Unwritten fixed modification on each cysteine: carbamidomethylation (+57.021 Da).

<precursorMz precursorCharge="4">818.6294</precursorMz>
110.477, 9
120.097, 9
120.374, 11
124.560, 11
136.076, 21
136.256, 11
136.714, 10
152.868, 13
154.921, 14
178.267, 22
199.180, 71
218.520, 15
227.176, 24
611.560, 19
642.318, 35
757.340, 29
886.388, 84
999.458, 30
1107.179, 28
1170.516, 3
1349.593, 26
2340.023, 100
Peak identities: {"642.318": "y5", "757.340": "y6 +D", "886.388": "y7 +E", "999.458": "y8 +I", "2340.023": "y20", "1170.516": "y20++", "227.176": "b2 +II", "199.180": "a2", "136.076": "imm. Y"}
Best match: IIAGGYNGSVAGEVHCIDEGCLIEDGHCIR (toss-up, 60%)
Neutral mass: 3270.488 Da

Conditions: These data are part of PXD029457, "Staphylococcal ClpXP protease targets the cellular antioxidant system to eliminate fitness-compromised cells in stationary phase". Sample from Staphylococcus aureus. Digest: trypsin. Instrument of acquisition: Orbitrap Fusion Lumos.